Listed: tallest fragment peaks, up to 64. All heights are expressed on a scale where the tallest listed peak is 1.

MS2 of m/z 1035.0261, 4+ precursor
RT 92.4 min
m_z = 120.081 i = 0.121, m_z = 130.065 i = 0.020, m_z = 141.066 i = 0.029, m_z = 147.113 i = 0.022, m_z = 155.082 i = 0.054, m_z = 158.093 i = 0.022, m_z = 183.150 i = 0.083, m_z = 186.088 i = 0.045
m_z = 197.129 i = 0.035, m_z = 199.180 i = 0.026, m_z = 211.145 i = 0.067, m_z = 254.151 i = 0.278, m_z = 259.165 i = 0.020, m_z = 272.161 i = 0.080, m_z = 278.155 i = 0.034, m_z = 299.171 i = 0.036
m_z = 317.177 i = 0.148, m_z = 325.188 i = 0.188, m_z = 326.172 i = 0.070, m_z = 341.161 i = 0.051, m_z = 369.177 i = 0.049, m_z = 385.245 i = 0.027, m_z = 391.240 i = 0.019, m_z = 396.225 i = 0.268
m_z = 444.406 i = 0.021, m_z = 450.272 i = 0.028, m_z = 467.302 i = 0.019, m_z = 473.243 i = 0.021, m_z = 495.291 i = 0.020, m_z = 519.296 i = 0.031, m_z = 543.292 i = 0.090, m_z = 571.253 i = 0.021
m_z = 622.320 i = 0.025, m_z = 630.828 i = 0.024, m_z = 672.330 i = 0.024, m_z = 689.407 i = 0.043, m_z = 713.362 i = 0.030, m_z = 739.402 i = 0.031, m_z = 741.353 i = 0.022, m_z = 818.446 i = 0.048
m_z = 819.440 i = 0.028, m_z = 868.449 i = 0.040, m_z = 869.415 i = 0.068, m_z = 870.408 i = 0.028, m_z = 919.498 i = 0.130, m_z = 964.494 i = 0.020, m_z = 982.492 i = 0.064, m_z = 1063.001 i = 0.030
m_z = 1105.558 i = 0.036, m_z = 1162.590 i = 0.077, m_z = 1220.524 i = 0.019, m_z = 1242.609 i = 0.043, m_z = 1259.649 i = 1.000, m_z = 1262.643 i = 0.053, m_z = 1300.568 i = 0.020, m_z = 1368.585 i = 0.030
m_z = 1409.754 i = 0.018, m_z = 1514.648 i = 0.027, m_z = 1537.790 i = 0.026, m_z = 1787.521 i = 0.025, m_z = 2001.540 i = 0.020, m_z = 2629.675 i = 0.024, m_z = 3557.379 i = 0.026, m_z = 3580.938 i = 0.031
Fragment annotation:
F immonium 120.08
b(2)-H2O 141.07
y(1) 147.11
PG internal 155.08
NA-CO internal 158.09
PL-CO internal 183.15
NA internal 186.09
PV internal 197.13
PL internal 211.15
b(3)-H2O 254.15
b(3) 272.16
y(2) 278.16
LNA internal 299.17
PLN internal 325.19
PVE internal 326.17
PGW internal 341.16
b(4) 385.25
y(3) 391.24
PLNA internal 396.23
PVEF internal 473.24
PLNAV internal 495.29
y(4) 519.30
PGWTE internal 571.25
y(6) 689.41
b(8)-H2O 739.40
y(7) 818.45
y(8) 919.50
y(9) 1105.56
y(10) 1162.59
y(11)-NH3 1242.61
y(11) 1259.65
Assignment: GTLLDGTVFDSSYDRGNPVEFPLNAVIPGWTEGLQLMK
Certainty: very likely, 90%
Modified residues: none; Formula: C187H286N46O58S; Calculated mass: 4136.0565 Da; From protein: Peptidyl-prolyl cis-trans isomerase (HMPREF9195_00806, A0AA87TFA8); Protein positions: 168-205; Neutral mass: 4136.075 Da

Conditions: Sample conditions: material: cell pellet. Cleavage enzyme: trypsin. Mass spectrometer: Q Exactive.